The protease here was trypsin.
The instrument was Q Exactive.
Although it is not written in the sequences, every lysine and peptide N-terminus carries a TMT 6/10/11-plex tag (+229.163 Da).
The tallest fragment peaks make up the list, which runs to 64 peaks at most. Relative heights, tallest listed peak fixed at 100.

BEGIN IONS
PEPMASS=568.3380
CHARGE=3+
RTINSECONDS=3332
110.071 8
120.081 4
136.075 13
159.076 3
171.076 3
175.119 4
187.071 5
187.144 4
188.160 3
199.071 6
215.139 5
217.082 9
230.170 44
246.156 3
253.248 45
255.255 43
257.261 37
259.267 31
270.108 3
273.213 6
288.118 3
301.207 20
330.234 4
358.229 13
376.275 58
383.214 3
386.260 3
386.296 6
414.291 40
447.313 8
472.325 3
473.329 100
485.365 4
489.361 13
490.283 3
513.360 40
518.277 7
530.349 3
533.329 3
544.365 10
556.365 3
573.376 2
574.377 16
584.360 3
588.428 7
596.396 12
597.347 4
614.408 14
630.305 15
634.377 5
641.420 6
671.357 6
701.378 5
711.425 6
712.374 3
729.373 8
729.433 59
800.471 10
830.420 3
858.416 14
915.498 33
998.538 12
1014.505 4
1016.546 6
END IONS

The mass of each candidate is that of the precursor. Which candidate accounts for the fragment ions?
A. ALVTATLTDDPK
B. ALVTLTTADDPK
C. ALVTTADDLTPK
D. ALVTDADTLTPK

Answer D: ALVTDADTLTPK. Number of matched b and y ions: 6 for A, 6 for B, 8 for C and 11 for D.

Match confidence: secure, 99%
Fragment ions:
* 159.076 = DA-CO internal
* 187.071 = DA internal
* 187.144 = TL-CO internal
* 199.071 = TD-H2O internal
* 215.139 = TL internal
* 217.082 = TD internal
* 230.170 = cleaved tag
* 270.108 = TDA-H2O internal
* 273.213 = a1
* 288.118 = TDA internal
* 301.207 = b1
* 376.275 = y1
* 386.296 = a2
* 414.291 = b2
* 473.329 = y2
* 485.365 = a3
* 513.360 = b3
* 556.365 = y3-H2O
* 574.377 = y3
* 596.396 = b4-H2O
* 614.408 = b4
* 711.425 = b5-H2O
* 729.433 = b5
* 800.471 = b6
* 915.498 = b7
* 998.538 = b8-H2O
* 1016.546 = b8